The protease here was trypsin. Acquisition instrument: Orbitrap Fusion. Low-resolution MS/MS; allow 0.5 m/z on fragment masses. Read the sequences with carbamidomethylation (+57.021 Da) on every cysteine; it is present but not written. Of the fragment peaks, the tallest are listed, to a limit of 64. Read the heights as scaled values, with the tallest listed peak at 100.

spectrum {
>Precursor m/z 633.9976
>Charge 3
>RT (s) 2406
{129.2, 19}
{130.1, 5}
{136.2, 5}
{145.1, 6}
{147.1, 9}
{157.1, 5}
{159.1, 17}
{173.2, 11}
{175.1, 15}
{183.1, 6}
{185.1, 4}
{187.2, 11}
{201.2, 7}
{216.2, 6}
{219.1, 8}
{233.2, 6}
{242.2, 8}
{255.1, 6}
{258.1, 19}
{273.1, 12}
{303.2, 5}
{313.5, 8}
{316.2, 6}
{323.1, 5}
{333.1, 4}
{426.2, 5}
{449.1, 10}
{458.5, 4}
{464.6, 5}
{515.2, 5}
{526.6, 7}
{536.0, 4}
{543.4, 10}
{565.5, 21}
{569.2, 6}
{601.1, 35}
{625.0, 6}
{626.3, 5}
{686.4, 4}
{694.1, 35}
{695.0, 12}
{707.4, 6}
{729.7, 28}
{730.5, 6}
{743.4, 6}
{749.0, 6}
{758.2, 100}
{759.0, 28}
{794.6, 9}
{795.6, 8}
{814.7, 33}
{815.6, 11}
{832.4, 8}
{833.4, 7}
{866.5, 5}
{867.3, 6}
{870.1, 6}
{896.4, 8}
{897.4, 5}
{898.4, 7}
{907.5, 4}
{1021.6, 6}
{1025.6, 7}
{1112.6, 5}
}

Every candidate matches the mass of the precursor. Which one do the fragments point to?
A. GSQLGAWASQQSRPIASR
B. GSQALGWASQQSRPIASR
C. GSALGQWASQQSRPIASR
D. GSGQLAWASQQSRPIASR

Candidate A. Matched fragment ions of the b and y series: 11 for A, 9 for B, 9 for C and 8 for D.

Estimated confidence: confident, 99%
Peak labels:
* 175.1 = y1
* 333.1 = y3
* 543.4 = y5
* 565.5 = y10^2
* 601.1 = y11^2
* 694.1 = y12^2
* 729.7 = y13^2
* 758.2 = y14^2
* 814.7 = y15^2
* 145.1 = b2
* 273.1 = b3
* 157.1 = y1-18
* 316.2 = y3-17
* 896.4 = y8-18
* 255.1 = b3-18
* 426.2 = b5-17
* 159.1 = Imm-W
* 897.4 = y8-18 13C